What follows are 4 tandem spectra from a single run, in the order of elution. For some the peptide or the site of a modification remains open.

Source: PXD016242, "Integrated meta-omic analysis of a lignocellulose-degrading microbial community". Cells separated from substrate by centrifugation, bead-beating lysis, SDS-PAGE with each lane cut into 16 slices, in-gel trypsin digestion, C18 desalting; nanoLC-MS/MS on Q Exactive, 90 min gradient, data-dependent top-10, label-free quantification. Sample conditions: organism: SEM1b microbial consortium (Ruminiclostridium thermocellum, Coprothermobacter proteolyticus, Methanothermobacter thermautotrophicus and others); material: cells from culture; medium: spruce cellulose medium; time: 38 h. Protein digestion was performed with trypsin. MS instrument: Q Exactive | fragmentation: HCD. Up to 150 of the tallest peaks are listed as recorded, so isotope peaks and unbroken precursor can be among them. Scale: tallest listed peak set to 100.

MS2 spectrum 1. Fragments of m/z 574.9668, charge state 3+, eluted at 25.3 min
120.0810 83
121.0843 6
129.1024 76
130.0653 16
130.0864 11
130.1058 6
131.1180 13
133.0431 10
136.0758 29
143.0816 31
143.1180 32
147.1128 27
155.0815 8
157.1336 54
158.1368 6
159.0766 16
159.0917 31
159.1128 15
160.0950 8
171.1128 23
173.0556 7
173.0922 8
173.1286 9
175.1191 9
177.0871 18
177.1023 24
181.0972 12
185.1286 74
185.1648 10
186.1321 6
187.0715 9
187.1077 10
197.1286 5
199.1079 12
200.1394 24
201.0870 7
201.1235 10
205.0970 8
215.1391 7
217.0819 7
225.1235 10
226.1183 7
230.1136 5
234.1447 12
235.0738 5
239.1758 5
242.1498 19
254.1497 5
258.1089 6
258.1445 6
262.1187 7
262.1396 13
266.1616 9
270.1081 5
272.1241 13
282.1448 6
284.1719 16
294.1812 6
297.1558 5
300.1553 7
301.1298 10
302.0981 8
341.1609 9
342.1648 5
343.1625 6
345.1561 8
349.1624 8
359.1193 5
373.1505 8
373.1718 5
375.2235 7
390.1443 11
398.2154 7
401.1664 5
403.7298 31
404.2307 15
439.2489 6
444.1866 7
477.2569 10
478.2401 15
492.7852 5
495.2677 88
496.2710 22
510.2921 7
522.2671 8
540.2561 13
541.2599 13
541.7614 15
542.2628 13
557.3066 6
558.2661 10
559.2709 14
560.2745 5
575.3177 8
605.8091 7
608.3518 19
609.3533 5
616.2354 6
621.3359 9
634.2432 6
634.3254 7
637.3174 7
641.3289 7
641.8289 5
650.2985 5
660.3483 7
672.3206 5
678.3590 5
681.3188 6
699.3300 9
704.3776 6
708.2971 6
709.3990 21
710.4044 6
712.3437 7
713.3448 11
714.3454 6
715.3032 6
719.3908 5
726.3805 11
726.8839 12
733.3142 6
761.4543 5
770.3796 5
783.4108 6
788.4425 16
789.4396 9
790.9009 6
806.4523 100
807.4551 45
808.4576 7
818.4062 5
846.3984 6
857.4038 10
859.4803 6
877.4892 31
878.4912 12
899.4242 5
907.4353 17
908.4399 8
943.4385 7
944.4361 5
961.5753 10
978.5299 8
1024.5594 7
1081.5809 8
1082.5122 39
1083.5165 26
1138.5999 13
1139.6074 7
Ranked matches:
1) IAVGDEGGFAPTLPNHK: secure
Modifications: none | Molecular formula: C77H119N21O24 | Backbone bonds with an ion: 13 of 16 | Residues whose order the peaks leave open: I1-A2, V3-D5
Marked peaks: 806.4523 y7 | 495.2677 y4 | 120.0810 imm(F) | 129.1024 y1-H2O | 185.1286 b2 | 157.1336 a2 | 807.4551 y7 13C | 143.1180 internal AV-CO | 403.7298 y7^2+ | 877.4892 y8 | 147.1128 y1 | 177.1023 internal GF-CO | 171.1128 internal AV | 496.2710 y4 13C | 709.3990 y6 | 608.3518 y5 | 284.1719 y2 | 788.4425 y7-H2O | 159.0766 internal EG-CO | 404.2307 y7^2+ 13C | 478.2401 y4-NH3 | 272.1241 internal VGD | 1138.5999 y11 | 878.4912 y8 13C | 181.0972 internal PT-H2O | 199.1079 internal PT | 130.0864 y1-NH3 | 477.2569 y4-H2O | 699.3300 b8 | 789.4396 y7-H2O 13C | 266.1616 y2-H2O | 187.0715 internal EG | 349.1624 internal PNH | 205.0970 internal GF | 302.0981 internal GDE | 1081.5809 y10 | 1139.6074 y11 13C | 262.1187 internal GGF | 398.2154 y3 | 634.3254 y12^2+ | 808.4576 y7 13C2 | 173.0556 internal GD | 1024.5594 y9 | 660.3483 internal PTLPNH | 215.1391 internal TL | 158.1368 a2 13C | 186.1321 b2 13C | 121.0843 imm(F) 13C | 343.1625 internal AVGD | 846.3984 b9 | 710.4044 y6 13C | 439.2489 y8^2+ | 130.1058 y1-H2O 13C | 859.4803 y8-H2O | 681.3188 b8-H2O | 359.1193 internal GDEG | 899.4242 b10-H2O | 609.3533 y5 13C | 197.1286 internal TL-H2O | 818.4062 a9 | 401.1664 internal VGDE

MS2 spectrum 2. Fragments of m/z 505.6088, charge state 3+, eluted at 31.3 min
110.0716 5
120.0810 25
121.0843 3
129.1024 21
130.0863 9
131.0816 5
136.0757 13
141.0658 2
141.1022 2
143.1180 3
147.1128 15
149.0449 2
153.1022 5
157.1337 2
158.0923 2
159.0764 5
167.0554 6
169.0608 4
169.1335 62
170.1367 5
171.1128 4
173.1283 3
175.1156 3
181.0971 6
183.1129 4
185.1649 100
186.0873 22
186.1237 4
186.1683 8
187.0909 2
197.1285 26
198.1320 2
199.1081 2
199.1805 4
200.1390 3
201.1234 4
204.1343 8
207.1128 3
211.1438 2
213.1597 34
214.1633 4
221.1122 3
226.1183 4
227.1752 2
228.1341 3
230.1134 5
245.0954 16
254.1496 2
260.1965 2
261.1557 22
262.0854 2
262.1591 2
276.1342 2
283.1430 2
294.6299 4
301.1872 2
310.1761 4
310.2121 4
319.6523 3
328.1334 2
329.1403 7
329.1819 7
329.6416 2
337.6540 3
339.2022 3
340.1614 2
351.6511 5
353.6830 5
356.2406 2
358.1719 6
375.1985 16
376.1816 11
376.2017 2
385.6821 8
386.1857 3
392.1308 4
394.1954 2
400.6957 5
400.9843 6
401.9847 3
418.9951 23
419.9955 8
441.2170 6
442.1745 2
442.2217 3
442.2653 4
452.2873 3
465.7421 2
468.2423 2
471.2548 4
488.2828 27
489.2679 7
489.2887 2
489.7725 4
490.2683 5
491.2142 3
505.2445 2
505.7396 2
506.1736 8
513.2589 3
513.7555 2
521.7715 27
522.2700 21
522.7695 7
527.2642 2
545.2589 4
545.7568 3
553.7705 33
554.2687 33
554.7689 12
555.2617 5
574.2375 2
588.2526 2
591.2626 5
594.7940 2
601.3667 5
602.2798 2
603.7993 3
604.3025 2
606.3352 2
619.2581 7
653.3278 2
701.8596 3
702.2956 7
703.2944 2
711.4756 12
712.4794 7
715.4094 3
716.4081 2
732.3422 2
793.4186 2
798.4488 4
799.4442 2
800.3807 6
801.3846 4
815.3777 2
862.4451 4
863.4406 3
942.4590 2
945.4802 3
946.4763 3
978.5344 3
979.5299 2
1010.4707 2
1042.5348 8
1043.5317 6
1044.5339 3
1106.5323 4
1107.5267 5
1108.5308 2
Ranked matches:
1) VLPVPM[Oxidation]M[Oxidation]NIINGGK: favoured
2) VLPVPM[Oxidation]M[Oxidation]NILNGGK: outside chance
Marked peaks (top candidate): 185.1649 a2 | 213.1597 b2 | 553.7705 y10^2+ | 554.2687 y10^2+ 13C | 521.7715 y10-CH4SO^2+ | 488.2828 y5 | 261.1557 y3 | 522.2700 y10-CH4SO^2+ 13C | 129.1024 y1-H2O | 375.1985 y4 | 147.1128 y1 | 554.7689 y10^2+ 13C2 | 130.0863 y1-NH3 | 204.1343 y2 | 506.1736 internal PM[Oxidation]M[Oxidation]N | 186.1683 a2 13C | 1042.5348 y10-CH4SO | 702.2956 internal PVPM[Oxidation]M[Oxidation]N | 619.2581 internal PM[Oxidation]M[Oxidation]NI | 522.7695 y10-CH4SO^2+ 13C2 | 441.2170 internal PVPM[Oxidation] | 358.1719 y4-NH3 | 1043.5317 y10-CH4SO 13C | 1107.5267 y10 13C | 131.0816 y3^2+ | 601.3667 y6 | 862.4451 y8 | 1106.5323 y10 | 545.2589 y10-NH3^2+ | 392.1308 internal PM[Oxidation]M[Oxidation] | 471.2548 y5-NH3 | 214.1633 b2 13C | 798.4488 y8-CH4SO | 186.1237 y2-H2O | 310.2121 b3 | 715.4094 y7 | 545.7568 y10-NH3^2+ 13C | 1044.5339 y10-CH4SO 13C2 | 946.4763 y9-CH4SO 13C | 945.4802 y9-CH4SO | 442.2217 internal PVPM[Oxidation] 13C | 732.3422 internal PM[Oxidation]M[Oxidation]NII | 262.1591 y3 13C | 1108.5308 y10 13C2 | 588.2526 internal PVPM[Oxidation]M[Oxidation] | 489.2887 y5 13C | 716.4081 y7 13C | 301.1872 y6^2+ | 376.2017 y4 13C | 703.2944 internal PVPM[Oxidation]M[Oxidation]N 13C | 594.7940 y11-NH3^2+

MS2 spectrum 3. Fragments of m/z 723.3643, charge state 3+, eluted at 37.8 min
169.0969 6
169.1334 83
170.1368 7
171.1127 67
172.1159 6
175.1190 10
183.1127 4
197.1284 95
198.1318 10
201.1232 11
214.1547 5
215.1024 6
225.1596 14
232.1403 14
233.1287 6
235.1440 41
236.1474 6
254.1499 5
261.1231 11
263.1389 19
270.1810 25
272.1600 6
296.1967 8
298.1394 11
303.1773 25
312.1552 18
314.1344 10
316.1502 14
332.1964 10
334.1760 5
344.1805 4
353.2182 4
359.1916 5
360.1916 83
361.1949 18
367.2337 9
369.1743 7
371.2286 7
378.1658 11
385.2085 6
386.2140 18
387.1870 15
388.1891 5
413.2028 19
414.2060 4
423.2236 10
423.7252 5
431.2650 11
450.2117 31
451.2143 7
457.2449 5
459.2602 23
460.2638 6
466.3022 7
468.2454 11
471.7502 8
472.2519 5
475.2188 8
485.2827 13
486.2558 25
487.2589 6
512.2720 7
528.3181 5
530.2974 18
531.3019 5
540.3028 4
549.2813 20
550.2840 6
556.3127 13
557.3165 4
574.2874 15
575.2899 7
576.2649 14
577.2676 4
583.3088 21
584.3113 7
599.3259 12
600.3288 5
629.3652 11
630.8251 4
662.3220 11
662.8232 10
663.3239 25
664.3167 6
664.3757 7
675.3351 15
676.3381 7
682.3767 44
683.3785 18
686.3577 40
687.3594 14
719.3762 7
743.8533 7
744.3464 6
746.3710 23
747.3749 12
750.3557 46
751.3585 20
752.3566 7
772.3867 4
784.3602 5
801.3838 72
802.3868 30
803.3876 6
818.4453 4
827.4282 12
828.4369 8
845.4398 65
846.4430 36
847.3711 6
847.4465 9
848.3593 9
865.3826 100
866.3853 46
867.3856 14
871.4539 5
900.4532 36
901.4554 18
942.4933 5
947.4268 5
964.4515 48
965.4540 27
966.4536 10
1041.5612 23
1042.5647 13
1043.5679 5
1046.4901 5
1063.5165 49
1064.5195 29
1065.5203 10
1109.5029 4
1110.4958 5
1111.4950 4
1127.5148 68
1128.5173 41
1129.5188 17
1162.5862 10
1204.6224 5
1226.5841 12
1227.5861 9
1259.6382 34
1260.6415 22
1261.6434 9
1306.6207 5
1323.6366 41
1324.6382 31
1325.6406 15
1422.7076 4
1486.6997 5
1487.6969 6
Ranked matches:
1) VAVTDPVYPVYVDSNVM[Oxidation]AGR: secure
Modifications: oxidation on M17 | Molecular formula: C96H150N24O31S | Backbone bonds with an ion: 18 of 19 | Residues whose order the peaks leave open: V1-A2
Marked peaks: 865.3826 y8 | 197.1284 internal PV | 360.1916 internal PVY | 169.1334 internal PV-CO | 801.3838 y8-CH4SO | 1127.5148 y10 | 171.1127 b2 | 845.4398 b8 | 1063.5165 y10-CH4SO | 964.4515 y9 | 866.3853 y8 13C | 750.3557 y7 | 682.3767 b7 | 235.1440 internal VY-CO | 1323.6366 y12 | 1128.5173 y10 13C | 686.3577 y7-CH4SO | 900.4532 y9-CH4SO | 846.4430 b8 13C | 1259.6382 y12-CH4SO | 1324.6382 y12 13C | 450.2117 y4 | 802.3868 y8-CH4SO 13C | 1064.5195 y10-CH4SO 13C | 965.4540 y9 13C | 303.1773 y3 | 663.3239 y6 | 486.2558 b5 | 270.1810 b3 | 459.2602 internal VYPV | 1041.5612 b10 | 1260.6415 y12-CH4SO 13C | 583.3088 b6 | 549.2813 y5 | 751.3585 y7 13C | 263.1389 internal VY | 413.2028 internal VTDP | 683.3785 b7 13C | 312.1552 internal DPV | 361.1949 internal PVY 13C | 386.2140 y4-CH4SO | 901.4554 y9-CH4SO 13C | 1129.5188 y10 13C2 | 574.2874 internal PVYVD | 1325.6406 y12 13C2 | 387.1870 internal AVTD | 687.3594 y7-CH4SO 13C | 232.1403 y2 | 316.1502 internal VTD | 867.3856 y8 13C2 | 485.2827 y5-CH4SO | 556.3127 internal PVYPV | 1042.5647 b10 13C | 599.3259 y6-CH4SO | 1226.5841 y11 | 827.4282 b8-H2O | 261.1231 internal YP | 201.1232 internal VT | 298.1394 internal VTD-H2O | 468.2454 b5-H2O | 662.3220 y12^2+ | 378.1658 internal YVD | 198.1318 internal PV 13C | 662.8232 y12^2+ 13C | 1162.5862 y11-CH4SO | 966.4536 y9 13C2 | 175.1190 y1 | 314.1344 internal TDP | 1065.5203 y10-CH4SO 13C2 | 847.4465 b8 13C2 | 1261.6434 y12-CH4SO 13C2 | 848.3593 y8-NH3 | 1227.5861 y11 13C | 475.2188 internal DPVY | 828.4369 b8-H2O 13C | 743.8533 y13^2+ | 584.3113 b6 13C | 752.3566 y7 13C2 | 575.2899 internal PVYVD 13C | 719.3762 internal PVYPVY | 170.1368 internal PV-CO 13C | 371.2286 b4 | 451.2143 y4 13C | 172.1159 b2 13C | 803.3876 y8-CH4SO 13C2 | 550.2840 y5 13C | 215.1024 internal VD | 487.2589 b5 13C | 460.2638 internal VYPV 13C | 233.1287 internal YP-CO | 272.1600 internal AVT | 236.1474 internal VY-CO 13C | 1487.6969 y13 13C | 847.3711 y8-H2O | 457.2449 internal PVYP | 1110.4958 y10-NH3 | 942.4933 b9 | 1306.6207 y12-NH3 | 1204.6224 b11 | 254.1499 internal AVT-H2O | 600.3288 y6-CH4SO 13C | 1486.6997 y13 | 388.1891 internal AVTD 13C | 947.4268 y9-NH3 | 1043.5679 b10 13C2 | 557.3165 internal PVYPV 13C | 183.1127 internal VT-H2O | 1111.4950 y10-NH3 13C | 353.2182 b4-H2O | 1109.5029 y10-H2O | 1422.7076 y13-CH4SO | 414.2060 internal VTDP 13C

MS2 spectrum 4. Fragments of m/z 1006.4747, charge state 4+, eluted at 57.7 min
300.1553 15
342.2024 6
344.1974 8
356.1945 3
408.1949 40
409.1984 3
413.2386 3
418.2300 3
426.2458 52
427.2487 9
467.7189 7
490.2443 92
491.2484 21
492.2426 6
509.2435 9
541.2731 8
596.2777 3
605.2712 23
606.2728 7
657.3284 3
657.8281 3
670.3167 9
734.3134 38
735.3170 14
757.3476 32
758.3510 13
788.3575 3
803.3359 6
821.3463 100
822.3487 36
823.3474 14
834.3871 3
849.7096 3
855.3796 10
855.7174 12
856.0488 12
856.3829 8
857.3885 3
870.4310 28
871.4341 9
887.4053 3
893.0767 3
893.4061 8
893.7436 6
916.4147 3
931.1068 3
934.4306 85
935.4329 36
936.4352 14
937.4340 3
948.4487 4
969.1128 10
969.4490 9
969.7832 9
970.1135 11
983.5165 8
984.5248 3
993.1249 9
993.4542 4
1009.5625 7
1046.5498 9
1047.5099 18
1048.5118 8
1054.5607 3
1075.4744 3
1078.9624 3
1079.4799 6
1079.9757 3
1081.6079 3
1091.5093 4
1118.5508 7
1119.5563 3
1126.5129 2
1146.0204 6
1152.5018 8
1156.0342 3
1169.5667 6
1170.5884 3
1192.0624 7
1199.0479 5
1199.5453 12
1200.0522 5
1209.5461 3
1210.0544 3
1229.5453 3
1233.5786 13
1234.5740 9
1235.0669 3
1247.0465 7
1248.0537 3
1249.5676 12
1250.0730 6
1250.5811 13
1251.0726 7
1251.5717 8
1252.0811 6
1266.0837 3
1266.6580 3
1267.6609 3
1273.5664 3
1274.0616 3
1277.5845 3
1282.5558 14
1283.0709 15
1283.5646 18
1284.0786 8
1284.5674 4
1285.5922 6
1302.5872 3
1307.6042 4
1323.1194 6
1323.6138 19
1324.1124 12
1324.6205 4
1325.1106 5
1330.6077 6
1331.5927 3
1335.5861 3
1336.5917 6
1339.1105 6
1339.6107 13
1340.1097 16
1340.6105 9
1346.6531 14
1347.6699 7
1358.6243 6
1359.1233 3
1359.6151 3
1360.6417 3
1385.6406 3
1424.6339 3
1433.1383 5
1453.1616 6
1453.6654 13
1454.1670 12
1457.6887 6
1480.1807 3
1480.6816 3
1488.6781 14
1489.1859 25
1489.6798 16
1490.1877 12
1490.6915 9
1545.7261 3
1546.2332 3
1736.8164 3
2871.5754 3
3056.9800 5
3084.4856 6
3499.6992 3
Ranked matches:
1) M[Oxidation]LFTSESVTEGHPDKIC[Carbamidomethyl]DNISDAILDAIISEDPM[Oxidation]AR: probable
Modifications: oxidation on M1, carbamidomethylation on C17 and oxidation on M34 | Molecular formula: C169H272N44O63S3 | Backbone bonds with an ion: 16 of 35 | Residues whose order the peaks leave open: M1-F3, E6-H12, P13-I20, S21-D22, P33-R36
Marked peaks: 821.3463 y7 | 490.2443 y4 | 934.4306 y8 | 426.2458 y4-CH4SO | 408.1949 b3 | 734.3134 y6 | 935.4329 y8 13C | 822.3487 y7 13C | 757.3476 y7-CH4SO | 870.4310 y8-CH4SO | 1489.1859 b27^2+ 13C | 605.2712 y5 | 491.2484 y4 13C | 1047.5099 y9 | 1340.1097 b24^2+ 13C2 | 1489.6798 b27^2+ 13C2 | 300.1553 internal DAI | 936.4352 y8 13C2 | 735.3170 y6 13C | 823.3474 y7 13C2 | 1488.6781 b27^2+ | 1346.6531 y12 | 1453.6654 b26^2+ 13C | 758.3510 y7-CH4SO 13C | 1339.6107 b24^2+ 13C | 1233.5786 y11 | 1490.1877 b27^2+ 13C3 | 856.0488 b23^3+ 13C2 | 1454.1670 b26^2+ 13C2 | 855.7174 b23^3+ 13C | 970.1135 b26^3+ 13C3 | 855.3796 b23^3+ | 969.1128 b26^3+ | 427.2487 y4-CH4SO 13C | 969.7832 b26^3+ 13C2 | 670.3167 y6-CH4SO | 969.4490 b26^3+ 13C | 1234.5740 y11 13C | 1340.6105 b24^2+ 13C3 | 871.4341 y8-CH4SO 13C | 509.2435 b4 | 1048.5118 y9 13C | 856.3829 b23^3+ 13C3 | 541.2731 y5-CH4SO | 893.4061 b8-H2O | 983.5165 y9-CH4SO | 344.1974 b3-CH4SO | 606.2728 y5 13C | 1247.0465 b22^2+ | 467.7189 y8^2+ | 1118.5508 y10 | 1146.0204 b20^2+ | 1330.6077 b24-NH3^2+ | 1339.1105 b24^2+ | 803.3359 y7-H2O | 1453.1616 b26^2+ | 342.2024 internal ILD | 893.0767 b24^3+ | 916.4147 y8-H2O | 409.1984 b3 13C | 1335.5861 b12 | 413.2386 internal DAIL | 937.4340 y8 13C3 | 596.2777 b5 | 1274.0616 b23-H2O^2+ 13C | 984.5248 y9-CH4SO 13C | 1119.5563 y10 13C | 1480.6816 b27-NH3^2+ 13C | 1273.5664 b23-H2O^2+ | 1480.1807 b27-NH3^2+